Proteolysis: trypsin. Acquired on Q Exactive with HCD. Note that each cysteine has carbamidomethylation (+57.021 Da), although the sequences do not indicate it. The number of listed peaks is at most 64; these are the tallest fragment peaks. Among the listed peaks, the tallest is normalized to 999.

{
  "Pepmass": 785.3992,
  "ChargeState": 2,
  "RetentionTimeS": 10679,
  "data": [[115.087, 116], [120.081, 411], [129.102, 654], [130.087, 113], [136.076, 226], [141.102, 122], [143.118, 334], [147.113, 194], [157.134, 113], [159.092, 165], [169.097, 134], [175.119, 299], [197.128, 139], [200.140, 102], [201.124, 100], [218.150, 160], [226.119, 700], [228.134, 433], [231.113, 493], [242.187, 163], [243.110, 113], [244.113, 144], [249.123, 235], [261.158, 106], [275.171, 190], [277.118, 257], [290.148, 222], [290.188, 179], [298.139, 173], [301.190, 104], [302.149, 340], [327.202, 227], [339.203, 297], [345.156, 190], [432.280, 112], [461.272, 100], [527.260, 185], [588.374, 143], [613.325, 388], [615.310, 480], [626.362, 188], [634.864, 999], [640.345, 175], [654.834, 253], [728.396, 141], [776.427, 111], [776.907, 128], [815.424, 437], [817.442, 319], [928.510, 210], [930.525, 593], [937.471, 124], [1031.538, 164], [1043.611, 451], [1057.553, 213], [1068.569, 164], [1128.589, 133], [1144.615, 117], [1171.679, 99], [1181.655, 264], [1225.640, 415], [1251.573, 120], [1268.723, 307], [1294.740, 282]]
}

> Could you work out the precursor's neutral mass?
Mass (neutral) 1568.784 Da, computed as (m/z − 1.00728) × 2.

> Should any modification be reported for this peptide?
No reportable modification.

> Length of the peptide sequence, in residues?
The peptide is 14 residues long.

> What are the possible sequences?
WGTPAELSLPLDDR, 0.99

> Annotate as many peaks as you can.
615.31 (y5), 815.42 (y7), 1225.64 (y11), 613.33 (y11++), 175.12 (y1), 290.15 (y2), 1057.55 (y9), 928.51 (y8), 345.16 (b3), 298.14 (int PAE), 159.09 (immonium W), 728.40 (y6), 1128.59 (y10), 937.47 (b9-H2O)

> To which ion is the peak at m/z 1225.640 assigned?
The peak at m/z 1225.640 is assigned to y11, which represents the last 11 residues (PAELSLPLDDR), charge 1+.

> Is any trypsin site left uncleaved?
No site was missed.

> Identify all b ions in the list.
b3.

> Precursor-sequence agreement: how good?
Theory gives m/z 785.3990; the error is then +0.2 ppm.